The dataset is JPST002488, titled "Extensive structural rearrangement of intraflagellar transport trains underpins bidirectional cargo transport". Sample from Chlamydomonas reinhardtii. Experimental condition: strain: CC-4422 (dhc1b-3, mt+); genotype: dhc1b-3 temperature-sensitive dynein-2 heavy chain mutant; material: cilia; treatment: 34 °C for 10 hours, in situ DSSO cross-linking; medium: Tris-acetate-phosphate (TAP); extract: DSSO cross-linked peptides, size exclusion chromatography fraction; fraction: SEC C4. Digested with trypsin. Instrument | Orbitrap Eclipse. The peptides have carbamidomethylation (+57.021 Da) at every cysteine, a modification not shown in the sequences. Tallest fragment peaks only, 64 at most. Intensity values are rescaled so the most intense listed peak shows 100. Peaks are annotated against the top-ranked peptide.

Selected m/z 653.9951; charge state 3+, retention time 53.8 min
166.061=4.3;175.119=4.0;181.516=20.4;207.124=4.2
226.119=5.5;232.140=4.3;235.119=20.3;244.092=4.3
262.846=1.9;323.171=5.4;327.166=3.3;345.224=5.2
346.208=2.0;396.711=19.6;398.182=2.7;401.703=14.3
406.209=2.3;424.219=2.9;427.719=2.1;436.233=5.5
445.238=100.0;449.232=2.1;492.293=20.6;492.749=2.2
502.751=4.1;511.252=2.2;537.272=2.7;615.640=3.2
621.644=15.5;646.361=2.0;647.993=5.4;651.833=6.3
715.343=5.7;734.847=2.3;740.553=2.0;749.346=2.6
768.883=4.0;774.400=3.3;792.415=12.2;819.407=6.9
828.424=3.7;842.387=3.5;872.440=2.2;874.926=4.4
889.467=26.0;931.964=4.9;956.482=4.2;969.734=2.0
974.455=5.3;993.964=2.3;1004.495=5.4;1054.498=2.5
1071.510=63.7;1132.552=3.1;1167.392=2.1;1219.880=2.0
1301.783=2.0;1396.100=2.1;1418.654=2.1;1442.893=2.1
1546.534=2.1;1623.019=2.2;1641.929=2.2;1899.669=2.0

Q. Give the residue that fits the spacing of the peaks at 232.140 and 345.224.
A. Spacing 113.084 -> leucine or isoleucine (L/I), residue mass 113.084.

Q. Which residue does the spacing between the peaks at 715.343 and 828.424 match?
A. Gap: 113.081 | Match: leucine or isoleucine (L/I) | Residue mass: 113.084

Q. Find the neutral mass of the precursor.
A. Computed: 1958.963 Da. Method: (m/z − 1.00728) × 3.

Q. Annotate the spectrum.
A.
445.238 → y7(2+)
1071.510 → b10
889.467 → y7
492.293 → y4
235.119 → internal PH
396.711 → y6(2+)
621.644 → y16(3+)
792.415 → y6
819.407 → y14(2+)
651.833 → y11(2+)
715.343 → b7
226.119 → internal PQ
647.993 → precursor-H2O(3+)
1004.495 → y8
323.171 → b3
345.224 → y3
931.964 → y16(2+)
874.926 → y15-NH3(2+)
232.140 → y2
244.092 → internal QD
207.124 → internal PH-CO
956.482 → b9
502.751 → y8(2+)
175.119 → y1
768.883 → y13(2+)
828.424 → b8
327.166 → internal PQT
1132.552 → y9
424.219 → b4
398.182 → internal PHY
734.847 → b13(2+)
406.209 → b4-H2O
511.252 → b5
872.440 → y7-NH3

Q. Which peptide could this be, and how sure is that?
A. PPQTSFGLQDPHYFLGR, secure, 99%